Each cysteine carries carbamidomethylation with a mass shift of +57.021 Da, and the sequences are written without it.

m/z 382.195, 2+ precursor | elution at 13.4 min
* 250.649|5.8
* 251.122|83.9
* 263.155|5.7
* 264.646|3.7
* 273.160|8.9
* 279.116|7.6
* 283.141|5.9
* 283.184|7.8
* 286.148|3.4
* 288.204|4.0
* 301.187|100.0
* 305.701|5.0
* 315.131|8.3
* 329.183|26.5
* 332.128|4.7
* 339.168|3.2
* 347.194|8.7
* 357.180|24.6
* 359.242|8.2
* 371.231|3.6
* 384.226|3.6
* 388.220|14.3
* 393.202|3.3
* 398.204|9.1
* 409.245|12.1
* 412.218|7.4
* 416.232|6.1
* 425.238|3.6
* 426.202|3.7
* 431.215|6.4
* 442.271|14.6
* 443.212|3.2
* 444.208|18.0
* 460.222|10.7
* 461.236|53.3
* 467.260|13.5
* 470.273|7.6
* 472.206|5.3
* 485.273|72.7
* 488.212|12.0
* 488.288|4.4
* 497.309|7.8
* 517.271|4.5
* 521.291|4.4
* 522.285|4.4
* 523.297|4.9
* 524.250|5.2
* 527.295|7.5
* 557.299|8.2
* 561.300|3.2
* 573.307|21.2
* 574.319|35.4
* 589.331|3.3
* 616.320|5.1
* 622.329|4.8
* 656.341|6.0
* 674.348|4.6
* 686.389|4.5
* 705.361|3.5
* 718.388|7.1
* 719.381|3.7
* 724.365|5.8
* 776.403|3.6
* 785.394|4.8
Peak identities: 301.187: y3+ | 388.220: y4+ | 485.273: y5+ | 616.320: y6+ | 279.116: b2+ | 467.260: y5-H2O+ | 251.122: a2+ | 339.168: int(PSPG)
Matches:
* FMPSPGK, 95%
Modified residues: none
Calculated mass: 762.3734 Da
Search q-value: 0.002
Taxon: Myxococcus xanthus
Order not fixed by the main ion series: P5-K7

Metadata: Organism: Myxococcus xanthus DK 1622. Conditions of this sample: strain: DK1622 background; material: cells. Cleaved with trypsin. Mass spectrometer: Orbitrap Exploris 480. Fragmentation method: HCD.